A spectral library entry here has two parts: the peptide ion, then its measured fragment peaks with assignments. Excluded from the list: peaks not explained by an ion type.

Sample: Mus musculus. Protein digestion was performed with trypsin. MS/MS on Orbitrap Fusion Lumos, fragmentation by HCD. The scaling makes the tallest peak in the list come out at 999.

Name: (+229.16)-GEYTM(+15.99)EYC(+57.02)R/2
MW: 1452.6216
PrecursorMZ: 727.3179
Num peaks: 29
133.043 22 Imm-C(cam)
136.076 61 Imm-Y
158.092 19 y1-NH3
175.119 70 y1
230.170 57 intact tag
287.192 22 b1
318.123 71 y2-NH3
335.150 16 y2
388.239 72 a2
416.234 84 b2
481.186 25 y3-NH3
498.213 82 y3
551.303 41 a3
579.298 65 b3
627.255 24 y4
652.350 40 a4
662.335 31 b4-H2O
680.345 93 b4
695.319 999 precursor-CH4SO++
710.292 31 y5-CH4SO
763.383 79 b5-CH4SO
811.340 31 y6-CH4SO
827.381 14 b5
892.425 185 b6-CH4SO
928.428 11 a6
956.422 31 b6
974.403 67 y7-CH4SO
1055.488 59 b7-CH4SO
1103.445 26 y8-CH4SO
How sure: 99%

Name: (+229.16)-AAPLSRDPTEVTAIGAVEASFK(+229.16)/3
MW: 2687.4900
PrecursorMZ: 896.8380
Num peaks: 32
230.170 999 intact tag
301.207 292 b1
372.245 371 b2
376.276 744 y1
470.774 420 b7++
523.344 351 y2
610.376 514 y3
634.346 655 b10++
681.413 581 y4
683.880 256 b11++
725.399 212 b12-H2O++
734.404 677 b12++
760.917 235 b13-H2O++
769.922 931 b13++
810.455 710 y5
826.464 403 b14++
854.975 866 b15++
890.493 577 b16++
909.523 346 y6
923.515 380 b7-NH3
940.027 169 b17++
940.539 293 b7
980.561 205 y7
1004.548 171 b18++
1150.667 254 y9
1159.132 231 y20++
1194.651 159 y21++
1221.704 148 y10
1267.689 491 b10
1322.748 165 y11
1510.843 154 a13
1538.836 137 b13
How sure: 99%

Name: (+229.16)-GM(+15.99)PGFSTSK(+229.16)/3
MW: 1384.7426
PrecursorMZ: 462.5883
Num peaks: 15
120.081 472 Imm-F
230.170 374 intact tag
287.192 200 b1
370.229 161 b2-CH4SO
376.276 419 y1
434.228 999 b2
445.298 24 y2-H2O
524.304 248 b4-CH4SO
546.345 23 y3-H2O
560.307 35 a4
564.356 191 y3
588.302 215 b4
651.388 201 y4
671.372 31 b5-CH4SO
798.457 32 y5
How sure: 99%

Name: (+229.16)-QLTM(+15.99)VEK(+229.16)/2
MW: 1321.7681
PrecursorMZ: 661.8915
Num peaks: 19
230.170 268 intact tag
330.234 76 a1
358.229 175 b1
376.276 137 y1
443.318 31 a2
471.313 94 b2
505.319 61 y2
544.365 28 a3
572.361 70 b3
604.386 60 y3
629.892 999 precursor-CH4SO++
652.884 17 precursor-H2O++
655.398 44 b4-CH4SO
687.424 72 y4-CH4SO
754.466 34 b5-CH4SO
788.471 106 y5-CH4SO
818.468 16 b5
883.508 39 b6-CH4SO
901.555 120 y6-CH4SO
How sure: 99%

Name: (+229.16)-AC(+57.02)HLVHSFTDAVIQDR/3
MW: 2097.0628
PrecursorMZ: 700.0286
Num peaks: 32
120.081 95 Imm-F
175.119 298 y1
197.103 51 int. HS-CO
225.098 149 int. HS
230.170 347 intact tag
299.652 322 b3++
301.208 90 b1
342.197 54 y6-H2O++
356.194 167 b4++
401.178 49 y3-NH3
405.729 65 b5++
418.205 50 y3
433.244 54 a2
461.238 350 b2
474.259 79 b6++
514.263 57 y4-NH3
517.775 57 b7++
531.289 81 y4
570.302 285 a3
598.297 999 b3
683.387 224 y6-H2O
711.382 643 b4
782.455 98 a5
810.450 457 b5
816.422 147 y7
917.469 254 y8
1064.539 258 y9
1065.541 266 y9 isotope
1151.570 429 y10
1152.574 519 y10 isotope
1288.629 138 y11
1289.633 199 y11 isotope
How sure: 99%